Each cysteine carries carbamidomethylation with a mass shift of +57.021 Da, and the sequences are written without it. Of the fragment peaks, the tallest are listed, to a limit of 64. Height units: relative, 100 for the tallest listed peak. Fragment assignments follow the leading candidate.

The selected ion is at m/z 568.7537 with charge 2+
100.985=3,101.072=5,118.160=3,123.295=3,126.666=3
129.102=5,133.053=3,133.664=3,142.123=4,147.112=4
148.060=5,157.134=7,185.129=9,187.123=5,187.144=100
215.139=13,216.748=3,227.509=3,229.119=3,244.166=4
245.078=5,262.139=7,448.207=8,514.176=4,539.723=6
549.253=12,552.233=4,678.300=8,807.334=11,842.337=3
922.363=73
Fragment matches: 147.112 y1, 262.139 y2, 448.207 y4, 549.253 y5, 678.300 y6, 807.334 y7, 922.363 y8, 215.139 b2, 129.102 y1-H2O, 187.144 a2, 229.119 int. ID, 245.078 int. DE
Assignment: TIDEETGEDK
Estimated probability: 0.99
PTMs: none; Calculated mass: 1135.4881 Da; Intensity explained: 75%; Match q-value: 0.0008; Neutral mass: 1135.493 Da; Residues the ladder does not order: T1-I2, G7-E8

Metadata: The sample was obtained from Saccharomyces cerevisiae. Recorded for this sample: material: mitochondria. Protease used: trypsin. Analysis was carried out on Orbitrap Exploris 480.